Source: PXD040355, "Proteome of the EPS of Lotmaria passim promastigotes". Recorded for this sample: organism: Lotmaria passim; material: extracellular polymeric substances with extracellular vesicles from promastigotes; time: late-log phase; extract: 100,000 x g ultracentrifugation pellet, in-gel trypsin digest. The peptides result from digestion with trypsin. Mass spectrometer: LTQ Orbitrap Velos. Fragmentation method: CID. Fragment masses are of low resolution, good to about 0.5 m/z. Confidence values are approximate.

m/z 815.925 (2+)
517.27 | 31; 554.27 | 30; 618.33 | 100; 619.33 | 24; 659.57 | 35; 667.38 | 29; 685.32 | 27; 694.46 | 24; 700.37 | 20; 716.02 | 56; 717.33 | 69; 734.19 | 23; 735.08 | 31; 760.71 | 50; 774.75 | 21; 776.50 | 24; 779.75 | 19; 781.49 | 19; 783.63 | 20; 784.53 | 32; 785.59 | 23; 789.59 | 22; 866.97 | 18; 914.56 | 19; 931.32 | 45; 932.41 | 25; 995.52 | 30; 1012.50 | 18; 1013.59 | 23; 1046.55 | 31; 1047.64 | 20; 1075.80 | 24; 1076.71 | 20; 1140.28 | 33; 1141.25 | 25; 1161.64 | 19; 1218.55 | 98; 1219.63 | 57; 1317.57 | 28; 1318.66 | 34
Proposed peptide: AQIVGDDLTVTNVER selected as M+1 (confidence 65%); alternatively AQ(+0.98)IVGDDLTVTNVER (confidence 20%)
Precursor neutral mass: 1629.835 Da (M+1 peak)
Peak annotations, taking the likeliest candidate: 618.33 y5, 1218.55 y11, 717.33 y6, 1219.63 y11 iso1, 716.02 y13^2, 931.32 y8, 659.57 y12^2, 517.27 y4, 1046.55 y9, 1317.57 y12, 932.41 y8 iso1, 619.33 y5 iso1, 700.37 y6-NH3, 1047.64 y9 iso1, 1161.64 y10, 1012.50 b10